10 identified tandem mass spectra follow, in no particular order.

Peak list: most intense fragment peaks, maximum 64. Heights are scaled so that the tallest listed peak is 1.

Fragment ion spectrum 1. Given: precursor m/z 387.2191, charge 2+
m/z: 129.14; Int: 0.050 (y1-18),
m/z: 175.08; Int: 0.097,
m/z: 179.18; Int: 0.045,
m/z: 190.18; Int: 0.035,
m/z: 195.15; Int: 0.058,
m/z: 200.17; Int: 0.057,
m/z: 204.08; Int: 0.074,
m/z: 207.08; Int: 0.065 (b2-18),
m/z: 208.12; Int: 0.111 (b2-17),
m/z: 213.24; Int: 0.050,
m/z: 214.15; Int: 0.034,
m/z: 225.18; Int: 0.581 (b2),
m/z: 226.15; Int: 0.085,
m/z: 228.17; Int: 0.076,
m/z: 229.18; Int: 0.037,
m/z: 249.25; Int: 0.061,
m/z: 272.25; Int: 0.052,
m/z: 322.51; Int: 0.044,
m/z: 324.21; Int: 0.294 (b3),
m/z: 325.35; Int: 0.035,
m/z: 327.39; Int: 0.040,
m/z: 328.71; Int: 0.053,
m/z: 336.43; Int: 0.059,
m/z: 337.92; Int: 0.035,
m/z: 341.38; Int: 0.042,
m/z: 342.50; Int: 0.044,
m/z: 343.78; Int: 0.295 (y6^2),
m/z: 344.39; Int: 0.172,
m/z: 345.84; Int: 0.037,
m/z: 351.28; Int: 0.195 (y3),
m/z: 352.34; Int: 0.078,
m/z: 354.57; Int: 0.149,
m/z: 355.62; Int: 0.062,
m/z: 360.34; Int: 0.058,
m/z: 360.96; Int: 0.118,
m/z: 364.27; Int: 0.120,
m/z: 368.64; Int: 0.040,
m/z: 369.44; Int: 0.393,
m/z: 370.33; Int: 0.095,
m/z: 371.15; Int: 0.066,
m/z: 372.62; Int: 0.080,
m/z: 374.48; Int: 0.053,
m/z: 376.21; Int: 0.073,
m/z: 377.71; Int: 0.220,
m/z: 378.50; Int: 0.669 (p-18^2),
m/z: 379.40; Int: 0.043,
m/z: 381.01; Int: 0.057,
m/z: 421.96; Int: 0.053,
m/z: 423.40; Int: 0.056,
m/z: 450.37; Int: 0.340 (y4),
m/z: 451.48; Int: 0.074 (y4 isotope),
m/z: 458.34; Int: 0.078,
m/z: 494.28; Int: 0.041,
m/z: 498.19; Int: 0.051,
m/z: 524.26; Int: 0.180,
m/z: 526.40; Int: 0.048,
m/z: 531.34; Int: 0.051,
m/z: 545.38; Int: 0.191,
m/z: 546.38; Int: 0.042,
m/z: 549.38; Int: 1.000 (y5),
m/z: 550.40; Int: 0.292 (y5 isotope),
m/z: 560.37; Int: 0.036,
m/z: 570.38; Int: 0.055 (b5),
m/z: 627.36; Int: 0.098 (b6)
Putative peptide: SHVVFGK
Estimated confidence: confident, 99%
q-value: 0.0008

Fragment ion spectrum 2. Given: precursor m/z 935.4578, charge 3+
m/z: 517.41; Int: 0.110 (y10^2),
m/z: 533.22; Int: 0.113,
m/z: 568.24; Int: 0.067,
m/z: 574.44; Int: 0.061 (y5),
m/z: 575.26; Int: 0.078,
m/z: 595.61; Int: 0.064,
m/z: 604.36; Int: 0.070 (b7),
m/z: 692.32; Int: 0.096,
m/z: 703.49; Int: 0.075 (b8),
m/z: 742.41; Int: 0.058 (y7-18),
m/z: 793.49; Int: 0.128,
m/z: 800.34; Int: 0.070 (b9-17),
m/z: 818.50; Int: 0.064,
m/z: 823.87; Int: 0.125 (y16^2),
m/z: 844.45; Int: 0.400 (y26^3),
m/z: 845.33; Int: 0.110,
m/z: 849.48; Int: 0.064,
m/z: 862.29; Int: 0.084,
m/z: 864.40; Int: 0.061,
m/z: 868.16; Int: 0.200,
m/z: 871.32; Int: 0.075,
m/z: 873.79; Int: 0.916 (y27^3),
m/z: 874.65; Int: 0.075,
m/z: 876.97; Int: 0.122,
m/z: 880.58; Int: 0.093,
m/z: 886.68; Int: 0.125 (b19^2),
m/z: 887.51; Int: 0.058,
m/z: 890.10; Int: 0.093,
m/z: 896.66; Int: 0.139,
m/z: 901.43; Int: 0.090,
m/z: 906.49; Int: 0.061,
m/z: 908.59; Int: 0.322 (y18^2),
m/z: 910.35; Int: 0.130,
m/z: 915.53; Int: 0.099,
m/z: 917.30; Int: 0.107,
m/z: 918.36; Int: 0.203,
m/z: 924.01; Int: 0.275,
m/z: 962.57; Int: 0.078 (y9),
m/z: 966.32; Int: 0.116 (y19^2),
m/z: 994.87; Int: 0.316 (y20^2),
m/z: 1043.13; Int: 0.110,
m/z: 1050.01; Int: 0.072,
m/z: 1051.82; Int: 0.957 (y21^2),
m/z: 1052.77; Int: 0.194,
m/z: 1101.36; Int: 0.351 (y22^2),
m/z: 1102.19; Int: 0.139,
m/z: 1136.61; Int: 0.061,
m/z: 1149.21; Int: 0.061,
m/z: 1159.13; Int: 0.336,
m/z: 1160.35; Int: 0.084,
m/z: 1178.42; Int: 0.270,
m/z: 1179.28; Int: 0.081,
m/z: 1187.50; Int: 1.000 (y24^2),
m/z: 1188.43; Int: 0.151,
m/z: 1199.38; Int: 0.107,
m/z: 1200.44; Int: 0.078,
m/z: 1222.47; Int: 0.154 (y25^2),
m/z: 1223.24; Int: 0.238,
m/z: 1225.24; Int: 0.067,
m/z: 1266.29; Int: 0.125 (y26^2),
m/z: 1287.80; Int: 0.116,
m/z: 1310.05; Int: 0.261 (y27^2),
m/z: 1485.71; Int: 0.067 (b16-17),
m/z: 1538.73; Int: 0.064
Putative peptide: SVSSAGDVNGDGLDDLIVGASDADLTGKR
Estimated confidence: confident, 99%
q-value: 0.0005

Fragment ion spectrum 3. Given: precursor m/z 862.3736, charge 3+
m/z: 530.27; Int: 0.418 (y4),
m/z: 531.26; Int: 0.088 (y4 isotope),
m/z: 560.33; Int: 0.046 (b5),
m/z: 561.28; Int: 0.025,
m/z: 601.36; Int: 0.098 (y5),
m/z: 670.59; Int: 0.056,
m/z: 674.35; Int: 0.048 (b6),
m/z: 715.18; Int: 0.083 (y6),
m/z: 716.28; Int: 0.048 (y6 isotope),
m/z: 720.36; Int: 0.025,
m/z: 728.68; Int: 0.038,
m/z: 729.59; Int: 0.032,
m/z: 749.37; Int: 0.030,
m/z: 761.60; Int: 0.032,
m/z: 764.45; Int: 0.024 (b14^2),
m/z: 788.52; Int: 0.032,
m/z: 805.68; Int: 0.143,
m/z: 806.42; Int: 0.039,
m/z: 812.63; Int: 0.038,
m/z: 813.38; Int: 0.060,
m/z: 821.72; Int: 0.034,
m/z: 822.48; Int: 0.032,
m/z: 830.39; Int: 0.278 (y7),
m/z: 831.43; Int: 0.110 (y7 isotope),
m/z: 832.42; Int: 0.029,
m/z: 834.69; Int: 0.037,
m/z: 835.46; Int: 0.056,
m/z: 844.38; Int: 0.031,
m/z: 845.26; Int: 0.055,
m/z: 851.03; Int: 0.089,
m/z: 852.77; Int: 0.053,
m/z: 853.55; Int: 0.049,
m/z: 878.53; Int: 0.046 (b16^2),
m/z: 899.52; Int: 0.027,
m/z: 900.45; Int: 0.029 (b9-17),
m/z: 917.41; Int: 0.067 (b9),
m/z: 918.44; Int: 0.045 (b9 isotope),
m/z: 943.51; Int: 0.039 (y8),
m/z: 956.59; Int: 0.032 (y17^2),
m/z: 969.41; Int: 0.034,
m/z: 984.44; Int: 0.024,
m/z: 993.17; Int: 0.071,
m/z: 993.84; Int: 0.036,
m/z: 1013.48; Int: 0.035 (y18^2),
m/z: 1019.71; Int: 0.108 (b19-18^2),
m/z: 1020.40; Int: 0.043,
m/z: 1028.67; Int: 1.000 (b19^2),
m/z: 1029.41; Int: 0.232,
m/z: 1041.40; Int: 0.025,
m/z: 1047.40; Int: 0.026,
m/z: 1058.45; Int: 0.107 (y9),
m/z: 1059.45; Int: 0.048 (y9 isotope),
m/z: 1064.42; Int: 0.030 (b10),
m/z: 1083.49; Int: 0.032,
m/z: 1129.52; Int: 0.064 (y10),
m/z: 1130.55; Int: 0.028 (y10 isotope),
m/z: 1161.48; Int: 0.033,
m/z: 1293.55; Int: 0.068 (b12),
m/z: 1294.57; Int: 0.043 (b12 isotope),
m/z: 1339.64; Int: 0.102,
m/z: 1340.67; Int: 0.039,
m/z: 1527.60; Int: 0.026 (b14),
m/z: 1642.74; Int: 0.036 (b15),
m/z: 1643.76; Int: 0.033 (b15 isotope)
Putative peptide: VM[Oxidation]AEINGGEFNDYADIDNAPEER
Estimated confidence: confident, 99%
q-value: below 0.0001

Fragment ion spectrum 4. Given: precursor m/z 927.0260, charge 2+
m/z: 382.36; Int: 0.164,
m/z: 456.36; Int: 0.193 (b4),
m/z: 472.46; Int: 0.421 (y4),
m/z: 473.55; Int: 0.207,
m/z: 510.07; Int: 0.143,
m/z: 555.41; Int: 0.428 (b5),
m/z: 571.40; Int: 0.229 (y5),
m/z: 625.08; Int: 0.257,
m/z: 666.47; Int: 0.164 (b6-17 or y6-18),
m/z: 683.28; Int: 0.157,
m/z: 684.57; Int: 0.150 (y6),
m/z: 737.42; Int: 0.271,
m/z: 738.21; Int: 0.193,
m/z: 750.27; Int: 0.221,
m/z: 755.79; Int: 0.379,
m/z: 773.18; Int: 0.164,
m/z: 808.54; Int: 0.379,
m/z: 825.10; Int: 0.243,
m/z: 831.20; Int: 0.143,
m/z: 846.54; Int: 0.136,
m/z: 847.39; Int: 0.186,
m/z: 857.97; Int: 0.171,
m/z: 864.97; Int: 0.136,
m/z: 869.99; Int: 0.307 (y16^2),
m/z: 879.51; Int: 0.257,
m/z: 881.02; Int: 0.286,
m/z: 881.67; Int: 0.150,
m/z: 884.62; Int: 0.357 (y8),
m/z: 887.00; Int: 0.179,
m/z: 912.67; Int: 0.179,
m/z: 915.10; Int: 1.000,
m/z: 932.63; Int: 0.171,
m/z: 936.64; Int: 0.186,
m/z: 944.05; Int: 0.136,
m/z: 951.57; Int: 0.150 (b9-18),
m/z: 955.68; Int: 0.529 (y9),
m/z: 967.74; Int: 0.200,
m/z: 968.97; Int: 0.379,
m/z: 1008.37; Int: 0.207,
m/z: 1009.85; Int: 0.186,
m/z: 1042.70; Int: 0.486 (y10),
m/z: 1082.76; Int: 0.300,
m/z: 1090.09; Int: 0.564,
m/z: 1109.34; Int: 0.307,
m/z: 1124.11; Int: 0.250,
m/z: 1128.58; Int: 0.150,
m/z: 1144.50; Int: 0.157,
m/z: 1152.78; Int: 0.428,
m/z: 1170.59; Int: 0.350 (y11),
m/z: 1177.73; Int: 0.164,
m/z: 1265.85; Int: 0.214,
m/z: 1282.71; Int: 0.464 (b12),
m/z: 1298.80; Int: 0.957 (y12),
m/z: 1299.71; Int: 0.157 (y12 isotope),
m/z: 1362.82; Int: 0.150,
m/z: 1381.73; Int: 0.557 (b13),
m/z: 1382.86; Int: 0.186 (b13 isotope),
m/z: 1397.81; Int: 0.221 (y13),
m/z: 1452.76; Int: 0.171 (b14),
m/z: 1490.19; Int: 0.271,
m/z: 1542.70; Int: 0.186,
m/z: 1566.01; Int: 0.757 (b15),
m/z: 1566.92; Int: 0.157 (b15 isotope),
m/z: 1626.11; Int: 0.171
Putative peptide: DLNLVQQSAEALVAILR
Estimated confidence: confident, 99%
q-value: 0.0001

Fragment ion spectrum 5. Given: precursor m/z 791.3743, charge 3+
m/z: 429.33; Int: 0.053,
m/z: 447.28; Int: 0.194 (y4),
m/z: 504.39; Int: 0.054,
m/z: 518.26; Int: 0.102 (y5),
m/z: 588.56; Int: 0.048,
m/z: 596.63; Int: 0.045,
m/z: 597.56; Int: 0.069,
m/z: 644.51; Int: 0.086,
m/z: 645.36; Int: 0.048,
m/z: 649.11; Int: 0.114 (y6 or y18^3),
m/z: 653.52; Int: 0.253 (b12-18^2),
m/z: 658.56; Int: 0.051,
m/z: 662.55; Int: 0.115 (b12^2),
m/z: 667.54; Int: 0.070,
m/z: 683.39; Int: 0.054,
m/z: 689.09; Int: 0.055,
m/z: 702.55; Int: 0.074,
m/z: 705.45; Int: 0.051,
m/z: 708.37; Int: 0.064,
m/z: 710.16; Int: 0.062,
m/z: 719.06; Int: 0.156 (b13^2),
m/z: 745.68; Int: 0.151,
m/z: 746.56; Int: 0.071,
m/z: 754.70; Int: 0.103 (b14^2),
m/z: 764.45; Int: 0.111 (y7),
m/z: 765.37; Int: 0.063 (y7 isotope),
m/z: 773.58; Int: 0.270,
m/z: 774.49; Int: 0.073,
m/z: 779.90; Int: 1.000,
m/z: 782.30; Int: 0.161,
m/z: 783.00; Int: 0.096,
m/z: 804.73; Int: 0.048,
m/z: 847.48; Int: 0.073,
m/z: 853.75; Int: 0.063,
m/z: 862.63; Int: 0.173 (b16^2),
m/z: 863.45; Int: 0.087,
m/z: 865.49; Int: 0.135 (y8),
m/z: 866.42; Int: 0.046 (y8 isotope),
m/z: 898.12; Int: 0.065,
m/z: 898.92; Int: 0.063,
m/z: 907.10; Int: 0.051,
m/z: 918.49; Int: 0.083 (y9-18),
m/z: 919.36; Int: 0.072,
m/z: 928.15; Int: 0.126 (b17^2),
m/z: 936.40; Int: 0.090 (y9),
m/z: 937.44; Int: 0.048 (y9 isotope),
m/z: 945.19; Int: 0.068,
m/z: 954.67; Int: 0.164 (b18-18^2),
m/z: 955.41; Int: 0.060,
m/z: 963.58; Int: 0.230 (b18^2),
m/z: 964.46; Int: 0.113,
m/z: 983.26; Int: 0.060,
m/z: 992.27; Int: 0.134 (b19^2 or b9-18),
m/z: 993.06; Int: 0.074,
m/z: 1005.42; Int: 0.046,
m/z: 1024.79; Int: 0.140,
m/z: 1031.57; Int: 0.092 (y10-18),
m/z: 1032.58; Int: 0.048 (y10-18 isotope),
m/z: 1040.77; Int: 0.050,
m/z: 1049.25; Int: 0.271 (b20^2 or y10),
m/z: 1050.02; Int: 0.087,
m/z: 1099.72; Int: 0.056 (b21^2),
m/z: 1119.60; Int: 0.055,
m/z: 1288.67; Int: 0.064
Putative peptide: QDLAHNDDTVTIIATDMAGNTR
Estimated confidence: fairly confident, 90%
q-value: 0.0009

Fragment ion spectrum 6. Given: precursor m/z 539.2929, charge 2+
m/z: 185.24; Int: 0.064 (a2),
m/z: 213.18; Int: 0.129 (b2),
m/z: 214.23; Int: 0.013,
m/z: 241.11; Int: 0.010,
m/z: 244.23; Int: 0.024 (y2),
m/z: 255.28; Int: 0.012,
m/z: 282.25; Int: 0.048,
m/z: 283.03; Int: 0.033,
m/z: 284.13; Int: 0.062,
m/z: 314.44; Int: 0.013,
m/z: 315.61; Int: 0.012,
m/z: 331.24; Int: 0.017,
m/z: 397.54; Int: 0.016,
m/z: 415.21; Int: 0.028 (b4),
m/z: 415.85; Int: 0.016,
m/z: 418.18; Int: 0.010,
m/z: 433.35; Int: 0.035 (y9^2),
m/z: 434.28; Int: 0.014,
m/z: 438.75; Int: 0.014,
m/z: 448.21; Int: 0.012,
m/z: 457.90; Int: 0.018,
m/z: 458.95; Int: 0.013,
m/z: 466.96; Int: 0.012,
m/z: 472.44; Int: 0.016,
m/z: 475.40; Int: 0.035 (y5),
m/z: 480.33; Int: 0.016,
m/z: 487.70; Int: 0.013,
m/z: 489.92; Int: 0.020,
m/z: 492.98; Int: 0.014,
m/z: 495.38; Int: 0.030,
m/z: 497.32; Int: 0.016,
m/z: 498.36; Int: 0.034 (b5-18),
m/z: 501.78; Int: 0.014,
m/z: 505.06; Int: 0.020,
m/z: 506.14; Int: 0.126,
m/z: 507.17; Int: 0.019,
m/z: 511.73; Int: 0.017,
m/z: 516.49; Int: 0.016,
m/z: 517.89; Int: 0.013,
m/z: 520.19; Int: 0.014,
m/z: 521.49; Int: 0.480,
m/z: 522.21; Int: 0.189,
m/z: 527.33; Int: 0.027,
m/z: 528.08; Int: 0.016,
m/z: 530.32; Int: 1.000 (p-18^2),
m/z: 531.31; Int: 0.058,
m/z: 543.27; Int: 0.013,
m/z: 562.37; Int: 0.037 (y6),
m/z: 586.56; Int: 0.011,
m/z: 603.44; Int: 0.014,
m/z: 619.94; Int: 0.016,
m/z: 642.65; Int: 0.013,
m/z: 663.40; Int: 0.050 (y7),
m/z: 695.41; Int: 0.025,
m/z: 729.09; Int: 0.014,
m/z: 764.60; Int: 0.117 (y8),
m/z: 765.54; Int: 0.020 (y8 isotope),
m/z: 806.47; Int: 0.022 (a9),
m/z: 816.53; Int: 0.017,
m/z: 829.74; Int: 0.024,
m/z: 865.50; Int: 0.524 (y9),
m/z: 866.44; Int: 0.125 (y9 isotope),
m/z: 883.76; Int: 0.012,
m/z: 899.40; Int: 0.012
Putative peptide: VITTTSGSSPK
Estimated confidence: confident, 99%
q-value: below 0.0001

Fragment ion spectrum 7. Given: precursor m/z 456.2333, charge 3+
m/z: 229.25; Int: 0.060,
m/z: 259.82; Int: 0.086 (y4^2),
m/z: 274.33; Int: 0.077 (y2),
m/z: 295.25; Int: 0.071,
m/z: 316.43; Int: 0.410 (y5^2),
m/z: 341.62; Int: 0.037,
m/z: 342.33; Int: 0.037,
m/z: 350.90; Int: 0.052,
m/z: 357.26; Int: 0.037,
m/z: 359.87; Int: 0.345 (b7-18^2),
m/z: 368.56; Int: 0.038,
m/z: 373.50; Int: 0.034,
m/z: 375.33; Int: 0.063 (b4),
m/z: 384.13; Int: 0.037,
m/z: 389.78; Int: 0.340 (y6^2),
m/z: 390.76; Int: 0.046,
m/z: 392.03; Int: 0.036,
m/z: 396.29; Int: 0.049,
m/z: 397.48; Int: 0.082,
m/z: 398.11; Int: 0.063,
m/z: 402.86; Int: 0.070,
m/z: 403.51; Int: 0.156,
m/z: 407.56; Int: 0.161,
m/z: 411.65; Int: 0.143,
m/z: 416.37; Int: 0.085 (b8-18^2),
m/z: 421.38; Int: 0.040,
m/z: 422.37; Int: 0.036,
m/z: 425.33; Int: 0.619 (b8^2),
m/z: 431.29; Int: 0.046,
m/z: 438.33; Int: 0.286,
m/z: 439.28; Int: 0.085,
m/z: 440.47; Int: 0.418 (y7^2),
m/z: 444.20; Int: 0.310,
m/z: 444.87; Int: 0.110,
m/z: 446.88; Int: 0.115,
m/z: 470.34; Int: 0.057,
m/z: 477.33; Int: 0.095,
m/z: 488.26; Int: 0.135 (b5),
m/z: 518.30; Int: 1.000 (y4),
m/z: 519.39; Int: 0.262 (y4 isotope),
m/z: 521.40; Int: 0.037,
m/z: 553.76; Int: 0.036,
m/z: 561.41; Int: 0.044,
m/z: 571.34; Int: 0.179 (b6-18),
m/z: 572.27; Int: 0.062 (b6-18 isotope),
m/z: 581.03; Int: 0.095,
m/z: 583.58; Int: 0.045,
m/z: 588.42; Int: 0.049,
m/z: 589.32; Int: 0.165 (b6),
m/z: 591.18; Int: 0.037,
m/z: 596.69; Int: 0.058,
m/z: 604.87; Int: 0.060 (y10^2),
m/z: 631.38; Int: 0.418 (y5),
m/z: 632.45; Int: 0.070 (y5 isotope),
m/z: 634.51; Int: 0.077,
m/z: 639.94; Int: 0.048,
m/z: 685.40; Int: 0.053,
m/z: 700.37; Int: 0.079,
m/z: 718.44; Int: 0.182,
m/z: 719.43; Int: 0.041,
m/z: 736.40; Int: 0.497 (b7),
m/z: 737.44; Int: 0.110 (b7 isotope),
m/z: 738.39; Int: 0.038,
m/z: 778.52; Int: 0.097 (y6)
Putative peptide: ASSEITFLDEVR
Estimated confidence: confident, 99%
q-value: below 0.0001

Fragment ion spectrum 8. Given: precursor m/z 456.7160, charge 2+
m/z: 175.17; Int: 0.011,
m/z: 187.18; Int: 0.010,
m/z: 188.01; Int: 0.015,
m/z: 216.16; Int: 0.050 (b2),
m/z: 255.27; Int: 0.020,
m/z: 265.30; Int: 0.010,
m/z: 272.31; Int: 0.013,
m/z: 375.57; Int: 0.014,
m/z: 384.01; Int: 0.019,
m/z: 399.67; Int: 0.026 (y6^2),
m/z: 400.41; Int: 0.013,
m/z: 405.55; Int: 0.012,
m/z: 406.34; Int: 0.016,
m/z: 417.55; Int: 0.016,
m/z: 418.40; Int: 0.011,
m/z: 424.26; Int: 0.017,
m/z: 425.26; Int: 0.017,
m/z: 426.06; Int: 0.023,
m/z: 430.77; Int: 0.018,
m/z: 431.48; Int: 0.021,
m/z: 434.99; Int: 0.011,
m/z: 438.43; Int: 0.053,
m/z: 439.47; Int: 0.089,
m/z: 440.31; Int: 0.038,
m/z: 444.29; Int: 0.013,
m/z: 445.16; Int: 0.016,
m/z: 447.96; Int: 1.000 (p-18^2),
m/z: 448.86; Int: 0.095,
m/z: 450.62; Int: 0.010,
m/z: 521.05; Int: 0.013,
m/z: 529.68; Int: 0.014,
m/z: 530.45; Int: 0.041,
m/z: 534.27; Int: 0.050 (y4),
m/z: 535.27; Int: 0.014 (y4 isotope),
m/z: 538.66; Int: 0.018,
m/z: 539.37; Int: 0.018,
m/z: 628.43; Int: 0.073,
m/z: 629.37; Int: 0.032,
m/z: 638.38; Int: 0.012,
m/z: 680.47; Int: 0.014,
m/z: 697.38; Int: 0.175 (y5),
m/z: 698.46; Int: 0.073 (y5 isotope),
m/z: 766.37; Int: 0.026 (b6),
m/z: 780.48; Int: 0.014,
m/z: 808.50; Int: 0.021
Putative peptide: NTYQMQK
Estimated confidence: confident, 99%
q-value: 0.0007

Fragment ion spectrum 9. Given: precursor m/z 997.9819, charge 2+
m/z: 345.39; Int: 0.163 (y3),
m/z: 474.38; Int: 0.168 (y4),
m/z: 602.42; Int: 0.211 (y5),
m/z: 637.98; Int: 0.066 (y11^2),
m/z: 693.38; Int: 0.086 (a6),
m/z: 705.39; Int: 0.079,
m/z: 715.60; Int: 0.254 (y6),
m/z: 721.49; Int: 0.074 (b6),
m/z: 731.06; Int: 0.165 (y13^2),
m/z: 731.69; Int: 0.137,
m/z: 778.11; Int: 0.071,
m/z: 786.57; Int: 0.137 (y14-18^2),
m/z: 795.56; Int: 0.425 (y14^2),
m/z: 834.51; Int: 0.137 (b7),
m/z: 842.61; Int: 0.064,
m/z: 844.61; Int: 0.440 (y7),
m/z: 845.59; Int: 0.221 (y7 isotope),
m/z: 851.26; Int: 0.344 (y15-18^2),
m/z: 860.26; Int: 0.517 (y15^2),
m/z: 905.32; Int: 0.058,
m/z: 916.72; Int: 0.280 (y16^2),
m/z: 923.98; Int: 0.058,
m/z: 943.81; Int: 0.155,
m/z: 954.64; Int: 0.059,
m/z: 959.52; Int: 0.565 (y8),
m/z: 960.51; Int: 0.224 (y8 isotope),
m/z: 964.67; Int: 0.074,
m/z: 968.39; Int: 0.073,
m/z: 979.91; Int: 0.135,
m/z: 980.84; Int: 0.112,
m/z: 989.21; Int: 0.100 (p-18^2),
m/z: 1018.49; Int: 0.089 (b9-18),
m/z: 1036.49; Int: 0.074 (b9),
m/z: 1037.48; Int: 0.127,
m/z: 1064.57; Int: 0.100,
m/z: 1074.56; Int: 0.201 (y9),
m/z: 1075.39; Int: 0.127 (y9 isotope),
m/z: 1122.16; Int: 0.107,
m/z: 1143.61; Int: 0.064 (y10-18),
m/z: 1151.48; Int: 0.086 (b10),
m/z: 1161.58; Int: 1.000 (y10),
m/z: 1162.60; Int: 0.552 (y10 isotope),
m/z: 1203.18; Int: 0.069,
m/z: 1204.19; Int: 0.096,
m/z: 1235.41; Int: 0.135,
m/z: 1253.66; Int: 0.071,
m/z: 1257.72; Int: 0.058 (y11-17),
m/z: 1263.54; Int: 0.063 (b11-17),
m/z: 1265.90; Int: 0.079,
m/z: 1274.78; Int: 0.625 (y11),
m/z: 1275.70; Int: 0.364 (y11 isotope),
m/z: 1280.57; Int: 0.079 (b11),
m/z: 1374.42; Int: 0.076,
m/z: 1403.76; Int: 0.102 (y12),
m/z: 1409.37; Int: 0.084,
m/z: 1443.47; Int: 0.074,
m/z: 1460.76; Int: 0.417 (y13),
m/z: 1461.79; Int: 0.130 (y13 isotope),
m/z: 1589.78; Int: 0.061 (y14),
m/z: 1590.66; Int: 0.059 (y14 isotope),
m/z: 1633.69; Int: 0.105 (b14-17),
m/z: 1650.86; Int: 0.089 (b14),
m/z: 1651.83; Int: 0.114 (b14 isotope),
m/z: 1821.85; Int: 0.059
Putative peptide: YLEEGELSDDEIKEGIR
Estimated confidence: confident, 99%
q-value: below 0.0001

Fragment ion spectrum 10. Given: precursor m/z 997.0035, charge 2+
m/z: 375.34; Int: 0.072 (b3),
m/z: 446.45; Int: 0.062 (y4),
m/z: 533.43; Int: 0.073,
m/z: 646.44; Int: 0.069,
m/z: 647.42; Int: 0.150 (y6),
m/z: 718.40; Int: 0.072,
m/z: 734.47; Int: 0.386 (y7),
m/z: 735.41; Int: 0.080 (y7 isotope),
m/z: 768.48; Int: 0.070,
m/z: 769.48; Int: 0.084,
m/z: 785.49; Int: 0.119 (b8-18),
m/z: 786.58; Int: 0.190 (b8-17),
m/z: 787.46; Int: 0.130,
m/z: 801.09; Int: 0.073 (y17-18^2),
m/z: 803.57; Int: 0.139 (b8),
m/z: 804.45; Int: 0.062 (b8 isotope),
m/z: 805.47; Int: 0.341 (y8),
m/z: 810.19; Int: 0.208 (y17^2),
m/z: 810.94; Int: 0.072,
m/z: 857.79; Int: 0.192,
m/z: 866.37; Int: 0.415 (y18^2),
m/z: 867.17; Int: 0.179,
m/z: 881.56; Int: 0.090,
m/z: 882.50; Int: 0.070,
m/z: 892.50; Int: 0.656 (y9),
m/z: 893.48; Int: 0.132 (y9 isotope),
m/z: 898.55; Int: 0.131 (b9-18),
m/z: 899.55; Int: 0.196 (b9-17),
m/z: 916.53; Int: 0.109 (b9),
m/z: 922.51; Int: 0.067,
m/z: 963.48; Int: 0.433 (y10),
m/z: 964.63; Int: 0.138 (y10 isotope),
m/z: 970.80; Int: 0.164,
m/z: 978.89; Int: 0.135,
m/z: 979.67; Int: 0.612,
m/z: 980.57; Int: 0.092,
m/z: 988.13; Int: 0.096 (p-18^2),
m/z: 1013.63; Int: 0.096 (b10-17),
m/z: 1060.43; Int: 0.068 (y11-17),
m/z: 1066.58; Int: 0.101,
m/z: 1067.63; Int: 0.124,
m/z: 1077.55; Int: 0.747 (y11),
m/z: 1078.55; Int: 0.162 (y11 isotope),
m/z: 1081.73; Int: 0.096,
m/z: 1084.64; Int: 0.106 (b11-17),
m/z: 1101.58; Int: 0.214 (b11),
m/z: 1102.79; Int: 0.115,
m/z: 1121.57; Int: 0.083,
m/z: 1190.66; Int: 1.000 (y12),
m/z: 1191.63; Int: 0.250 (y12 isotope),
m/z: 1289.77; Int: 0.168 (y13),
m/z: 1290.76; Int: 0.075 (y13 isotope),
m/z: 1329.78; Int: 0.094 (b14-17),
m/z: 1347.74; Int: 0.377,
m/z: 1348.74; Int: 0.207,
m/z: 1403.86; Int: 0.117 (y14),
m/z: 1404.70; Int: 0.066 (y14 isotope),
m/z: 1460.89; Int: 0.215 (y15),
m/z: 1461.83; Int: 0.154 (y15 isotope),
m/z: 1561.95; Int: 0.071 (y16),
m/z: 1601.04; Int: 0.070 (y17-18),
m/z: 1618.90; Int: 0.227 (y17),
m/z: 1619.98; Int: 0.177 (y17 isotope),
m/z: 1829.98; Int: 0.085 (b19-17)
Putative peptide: NFLGTGNVLNASASNSEAVK
Estimated confidence: confident, 99%
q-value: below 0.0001

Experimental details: The study's record names Bathymodiolus thermophilus and Bathymodiolus azoricus. Conditions of this sample: material: gill tissue. The peptides come from proteins digested with trypsin. The fragment scans are low resolution (about ±0.5 m/z).